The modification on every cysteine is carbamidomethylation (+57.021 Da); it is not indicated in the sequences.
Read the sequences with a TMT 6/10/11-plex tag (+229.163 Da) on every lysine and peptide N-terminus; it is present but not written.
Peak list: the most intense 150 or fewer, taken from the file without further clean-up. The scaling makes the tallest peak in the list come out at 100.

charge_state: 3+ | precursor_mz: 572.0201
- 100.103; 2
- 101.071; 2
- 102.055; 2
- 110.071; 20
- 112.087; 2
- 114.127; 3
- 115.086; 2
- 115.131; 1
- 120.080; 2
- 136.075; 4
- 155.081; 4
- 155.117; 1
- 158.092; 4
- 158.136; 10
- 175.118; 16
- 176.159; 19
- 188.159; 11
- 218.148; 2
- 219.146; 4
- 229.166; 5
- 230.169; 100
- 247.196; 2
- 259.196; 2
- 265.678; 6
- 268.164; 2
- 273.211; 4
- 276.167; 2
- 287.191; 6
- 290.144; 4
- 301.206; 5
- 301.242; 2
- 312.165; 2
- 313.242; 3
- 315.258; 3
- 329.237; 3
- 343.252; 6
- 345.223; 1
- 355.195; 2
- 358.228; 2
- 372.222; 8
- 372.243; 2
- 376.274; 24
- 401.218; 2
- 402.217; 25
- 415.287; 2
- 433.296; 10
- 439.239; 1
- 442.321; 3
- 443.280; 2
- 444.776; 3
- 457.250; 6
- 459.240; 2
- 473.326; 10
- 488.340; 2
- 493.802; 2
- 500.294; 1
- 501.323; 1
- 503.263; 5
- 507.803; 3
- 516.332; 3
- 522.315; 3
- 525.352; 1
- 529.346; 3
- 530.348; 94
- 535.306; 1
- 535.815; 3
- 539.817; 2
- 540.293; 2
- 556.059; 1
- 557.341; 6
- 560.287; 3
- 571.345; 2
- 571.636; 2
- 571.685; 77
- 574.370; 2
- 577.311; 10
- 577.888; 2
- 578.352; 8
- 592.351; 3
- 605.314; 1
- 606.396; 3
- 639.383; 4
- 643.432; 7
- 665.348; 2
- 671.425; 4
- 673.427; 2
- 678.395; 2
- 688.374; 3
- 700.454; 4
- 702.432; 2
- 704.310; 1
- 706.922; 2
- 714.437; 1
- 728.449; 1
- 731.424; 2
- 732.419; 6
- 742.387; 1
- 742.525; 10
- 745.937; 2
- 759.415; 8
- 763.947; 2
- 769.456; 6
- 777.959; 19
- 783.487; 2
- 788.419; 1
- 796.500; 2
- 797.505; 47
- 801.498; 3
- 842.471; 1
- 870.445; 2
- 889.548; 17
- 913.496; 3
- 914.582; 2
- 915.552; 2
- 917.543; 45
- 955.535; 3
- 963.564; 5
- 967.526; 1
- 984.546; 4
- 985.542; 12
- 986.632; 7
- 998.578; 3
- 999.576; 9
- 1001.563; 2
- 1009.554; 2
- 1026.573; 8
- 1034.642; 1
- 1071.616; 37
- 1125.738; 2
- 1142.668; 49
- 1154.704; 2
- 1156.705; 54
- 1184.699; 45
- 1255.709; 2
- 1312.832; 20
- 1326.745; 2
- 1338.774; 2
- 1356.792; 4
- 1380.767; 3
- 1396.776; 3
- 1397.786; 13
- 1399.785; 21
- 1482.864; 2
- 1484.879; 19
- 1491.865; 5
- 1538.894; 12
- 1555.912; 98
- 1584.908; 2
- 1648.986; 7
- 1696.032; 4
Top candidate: GDTGKPGLPGK [0.99]
Mods: only the fixed ones; Molecular formula: C68[13C]12H135N16[15N]3O21; Precursor mass error: -0.5 ppm; Intensity explained: 44%; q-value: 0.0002; Source protein: Uncharacterized protein (NEMVEDRAFT_v1g205488, A7S1U6); Protein positions: 172-182; Precursor neutral mass: 1713.038 Da; Order not fixed by the main ion series: none
Identified fragments: 230.169 (tag ion) | 259.196 (a1+) | 265.678 (y3++) | 268.164 (internal PGL) | 287.191 (b1+) | 376.274 (y1+) | 402.217 (b2+) | 415.287 (y2-H2O+) | 433.296 (y2+) | 503.263 (b3+) | 507.803 (b6++) | 516.332 (internal TGK) | 530.348 (y3+) | 560.287 (b4+) | 577.888 (y7++) | 606.396 (y8++) | 643.432 (y4+) | 700.454 (y5+) | 714.437 (y10++) | 797.505 (y6+) | 889.548 (a5+) | 917.543 (b5+) | 1071.616 (b7+) | 1156.705 (a8+) | 1184.699 (b8+) | 1312.832 (y9+) | 1338.774 (b10+)

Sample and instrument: Biological source: Nematostella vectensis. The sample: material: decellularized mesoglea (extracellular matrix). Proteins were subjected to digestion with trypsin. Acquisition instrument: Q Exactive.